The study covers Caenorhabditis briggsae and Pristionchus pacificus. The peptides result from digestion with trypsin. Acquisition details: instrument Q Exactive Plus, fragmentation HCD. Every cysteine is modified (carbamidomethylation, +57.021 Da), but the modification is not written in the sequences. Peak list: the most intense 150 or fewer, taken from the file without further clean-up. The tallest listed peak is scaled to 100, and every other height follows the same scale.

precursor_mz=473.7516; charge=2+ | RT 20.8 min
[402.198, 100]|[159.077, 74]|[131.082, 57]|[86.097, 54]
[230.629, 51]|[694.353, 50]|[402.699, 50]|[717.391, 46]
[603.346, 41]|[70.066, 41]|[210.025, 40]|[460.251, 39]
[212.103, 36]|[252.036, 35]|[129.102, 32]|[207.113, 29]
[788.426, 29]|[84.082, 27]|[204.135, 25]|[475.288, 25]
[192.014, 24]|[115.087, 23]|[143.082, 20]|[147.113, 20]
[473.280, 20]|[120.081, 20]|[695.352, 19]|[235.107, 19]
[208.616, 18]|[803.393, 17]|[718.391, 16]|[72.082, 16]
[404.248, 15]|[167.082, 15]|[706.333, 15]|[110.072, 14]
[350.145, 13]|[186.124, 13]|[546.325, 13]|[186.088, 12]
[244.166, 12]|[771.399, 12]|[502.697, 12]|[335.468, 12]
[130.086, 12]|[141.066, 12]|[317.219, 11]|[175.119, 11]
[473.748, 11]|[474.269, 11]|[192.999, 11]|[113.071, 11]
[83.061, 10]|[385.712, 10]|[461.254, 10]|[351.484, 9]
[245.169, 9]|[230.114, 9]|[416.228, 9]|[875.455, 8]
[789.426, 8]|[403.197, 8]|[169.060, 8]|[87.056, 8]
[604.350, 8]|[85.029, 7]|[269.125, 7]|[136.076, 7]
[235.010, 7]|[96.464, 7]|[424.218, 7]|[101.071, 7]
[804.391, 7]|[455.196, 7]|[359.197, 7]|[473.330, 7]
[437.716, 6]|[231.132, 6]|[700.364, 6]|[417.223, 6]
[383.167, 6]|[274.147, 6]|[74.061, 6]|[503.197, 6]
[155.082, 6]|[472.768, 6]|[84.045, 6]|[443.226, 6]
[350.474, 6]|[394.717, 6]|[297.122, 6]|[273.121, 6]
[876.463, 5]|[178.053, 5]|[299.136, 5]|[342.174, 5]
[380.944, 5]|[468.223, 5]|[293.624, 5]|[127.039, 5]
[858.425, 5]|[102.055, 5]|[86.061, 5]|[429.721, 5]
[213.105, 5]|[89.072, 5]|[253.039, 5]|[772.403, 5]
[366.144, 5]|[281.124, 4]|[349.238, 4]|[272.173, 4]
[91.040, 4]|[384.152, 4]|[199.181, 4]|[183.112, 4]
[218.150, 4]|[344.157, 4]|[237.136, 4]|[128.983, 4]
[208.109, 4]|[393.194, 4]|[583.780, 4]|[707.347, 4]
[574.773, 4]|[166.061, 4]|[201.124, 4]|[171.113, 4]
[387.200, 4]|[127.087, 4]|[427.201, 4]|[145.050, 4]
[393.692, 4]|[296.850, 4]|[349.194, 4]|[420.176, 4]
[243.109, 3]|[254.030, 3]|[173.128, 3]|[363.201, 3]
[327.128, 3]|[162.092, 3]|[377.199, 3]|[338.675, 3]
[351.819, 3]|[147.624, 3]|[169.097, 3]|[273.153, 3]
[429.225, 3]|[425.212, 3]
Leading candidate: ASANGAASLGK
Confidence in the match: 99%
Mods: none
Molecular formula: C38H67N13O15
Precursor error: +0.7 ppm
Matched intensity: 36%
Bonds covered: 9 of 10
Species: Pristionchus pacificus
Measured neutral mass: 945.489 Da
Stretches of unproven order: none
Identified fragments: 147.113 (y1), 204.135 (y2), 317.219 (y3), 404.248 (y4), 546.325 (y6), 603.346 (y7), 717.391 (y8), 359.197 (y8²⁺), 788.426 (y9), 394.717 (y9²⁺), 875.455 (y10), 159.077 (b2), 230.114 (b3), 344.157 (b4), 129.102 (y1-H2O), 130.086 (y1-NH3), 186.124 (y2-H2O), 700.364 (y8-NH3), 771.399 (y9-NH3), 385.712 (y9-H2O²⁺), 858.425 (y10-NH3), 429.225 (y10-H2O²⁺), 429.721 (y10-NH3²⁺), 141.066 (b2-H2O), 212.103 (b3-H2O), 327.128 (b4-NH3), 383.167 (b5-H2O), 384.152 (b5-NH3), 131.082 (a2), 473.748 (prec²⁺), 243.109 (int. ANG), 273.121 (int. SAN), 84.082 (imm(K-NH3)), 86.097 (imm(L/I)), 87.056 (imm(N)), 213.105 (b3-H2O+i), 604.350 (y7+i), 718.391 (y8+i), 772.403 (y9-NH3+i), 789.426 (y9+i), 876.463 (y10+i)